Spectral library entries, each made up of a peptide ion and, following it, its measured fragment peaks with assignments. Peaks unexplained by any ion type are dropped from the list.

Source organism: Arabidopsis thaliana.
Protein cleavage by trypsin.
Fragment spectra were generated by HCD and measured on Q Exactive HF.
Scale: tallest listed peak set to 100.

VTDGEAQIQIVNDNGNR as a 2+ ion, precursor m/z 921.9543
- 159.076,6 = int. GE-CO
- 173.056,6 = int. DG
- 173.129,6 = a2
- 175.119,15 = y1
- 187.072,14 = int. GE
- 200.104,20 = int. AQ
- 201.087,5 = int. EA
- 201.124,12 = b2
- 217.082,14 = int. TD
- 242.150,7 = int. QI
- 258.109,20 = int. GEA
- 274.103,17 = int. TDG
- 284.089,5 = int. DGE-H2O
- 302.099,22 = int. DGE
- 313.185,5 = int. AQI
- 346.184,8 = y3
- 403.145,18 = int. TDGE
- 460.227,93 = y4
- 502.213,5 = b5
- 573.253,15 = b6
- 575.255,16 = y5
- 689.296,48 = y6
- 701.312,14 = b7
- 788.365,76 = y7
- 884.428,5 = y8-NH3
- 901.449,66 = y8
- 1011.496,16 = y9-H2O
- 1012.479,42 = y9-NH3
- 1029.509,92 = y9
- 1125.570,7 = y10-NH3
- 1142.592,100 = y10
- 1253.624,18 = y11-NH3
- 1270.657,42 = y11
- 1341.691,45 = y12
- 1642.786,5 = y15
Chance of being right: 0.99

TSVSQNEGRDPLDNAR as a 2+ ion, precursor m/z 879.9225
- 158.093,5 = y1-NH3
- 161.092,3 = a2
- 171.076,1 = b2-H2O
- 175.119,21 = y1
- 186.087,3 = int. NA
- 187.108,3 = int. SV
- 189.087,7 = b2
- 216.098,3 = int. SQ
- 229.129,4 = y2-NH3
- 246.156,4 = y2
- 270.146,8 = b3-H2O
- 288.155,2 = b3
- 329.155,1 = int. GRD
- 343.171,7 = y3-NH3
- 357.176,1 = b4-H2O
- 360.199,59 = y3
- 375.190,2 = b4
- 458.199,3 = y4-NH3
- 475.227,4 = y4
- 507.260,6 = y9++
- 511.250,1 = int. PLDNA
- 667.349,3 = y6-H2O
- 668.341,5 = y6-NH3
- 685.363,100 = y6
- 782.379,3 = y7-H2O
- 783.371,1 = y7-NH3
- 800.394,4 = y7
- 870.921,7 = precursor-H2O++
- 871.412,8 = precursor-NH3++
- 931.455,1 = a9
- 959.460,5 = b9
- 996.489,6 = y9-NH3
- 1056.473,3 = b10-H2O
- 1057.463,4 = b10-NH3
- 1074.482,68 = b10
- 1125.523,4 = y10-NH3
- 1239.582,5 = y11-NH3
- 1256.630,2 = a12
- 1284.616,1 = b12
- 1367.630,1 = y12-NH3
- 1381.639,2 = b13-H2O
- 1382.629,2 = b13-NH3
- 1399.646,34 = b13
- 1454.670,5 = y13-NH3
- 1513.676,3 = b14
- 1556.736,4 = a15
- 1584.721,3 = b15
Chance of being right: 0.99

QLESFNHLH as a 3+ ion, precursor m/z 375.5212
- 84.045,44 = immonium E-H2O
- 86.097,67 = immonium L/I
- 87.056,9 = immonium N
- 101.072,9 = a1
- 102.055,22 = immonium E
- 110.072,65 = immonium H
- 120.081,100 = immonium F
- 156.077,42 = y1
- 203.613,4 = y3++
- 207.113,16 = int. SF-CO
- 214.155,3 = a2
- 224.139,12 = b2-H2O
- 225.124,4 = b2-NH3
- 235.109,5 = int. SF
- 251.151,15 = y2-H2O
- 252.109,13 = int. NH
- 269.160,13 = y2
- 325.657,5 = y5-NH3++
- 334.169,4 = y5++
- 353.182,6 = b3-H2O
- 365.194,9 = int. NHL
- 399.178,4 = int. FNH
- 406.220,5 = y3
- 440.213,6 = b4-H2O
- 503.237,4 = y4-NH3
- 520.263,5 = y4
Chance of being right: 0.99